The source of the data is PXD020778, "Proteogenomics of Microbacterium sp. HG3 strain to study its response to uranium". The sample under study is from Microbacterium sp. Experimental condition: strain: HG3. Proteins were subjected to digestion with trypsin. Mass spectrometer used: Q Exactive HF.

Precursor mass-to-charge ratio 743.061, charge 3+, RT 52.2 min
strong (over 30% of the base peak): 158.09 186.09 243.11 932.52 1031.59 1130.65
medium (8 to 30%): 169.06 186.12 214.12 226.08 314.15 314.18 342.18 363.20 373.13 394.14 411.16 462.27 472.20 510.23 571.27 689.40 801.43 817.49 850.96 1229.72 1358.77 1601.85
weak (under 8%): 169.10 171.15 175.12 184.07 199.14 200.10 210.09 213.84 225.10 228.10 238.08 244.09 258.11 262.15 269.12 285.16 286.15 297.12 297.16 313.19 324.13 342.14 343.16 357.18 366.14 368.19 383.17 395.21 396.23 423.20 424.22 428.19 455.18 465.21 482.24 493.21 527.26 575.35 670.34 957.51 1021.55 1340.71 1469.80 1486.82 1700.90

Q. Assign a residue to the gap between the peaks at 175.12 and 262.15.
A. Peak-to-peak difference 87.03; matches serine (S), residue mass 87.03.

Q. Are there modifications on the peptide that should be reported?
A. Nope.

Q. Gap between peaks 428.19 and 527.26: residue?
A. The observed gap, 99.07, agrees with the residue mass of valine (V), 99.07.

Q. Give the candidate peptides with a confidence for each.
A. NAGANVVDQEVVVDKNLVTSR (firm, 99%)

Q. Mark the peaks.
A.
158.09	a2
169.06	b2-NH3
171.15	int(VV-CO)
175.12	y1
186.09	b2
186.12	int(NV-CO)
199.14	int(VV)
200.10	int(AGA)
214.12	int(NV)
225.10	b3-H2O
226.08	b3-NH3
243.11	b3
244.09	int(DQ)
258.11	int(QE)
262.15	y2
285.16	int(ANV)
286.15	a4
297.12	b4-NH3
313.19	int(NVV)
314.15	b4
342.18	int(GANV)
343.16	int(VDQ)
357.18	int(QEV)
363.20	y3
373.13	int(DQE)
411.16	b5-NH3
428.19	b5
462.27	y4
472.20	int(VDQE)
510.23	b6-NH3
527.26	b6
575.35	y5
689.40	y6
801.43	y14++
817.49	y7
850.96	y15++
932.52	y8
957.51	y17++
1021.55	y19++
1031.59	y9
1130.65	y10
1229.72	y11
1358.77	y12
1469.80	y13-NH3
1486.82	y13
1601.85	y14

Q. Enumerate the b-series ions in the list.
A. b2, b3, b4, b5 and b6.

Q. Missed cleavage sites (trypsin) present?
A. Yes: after K15 (1 in all).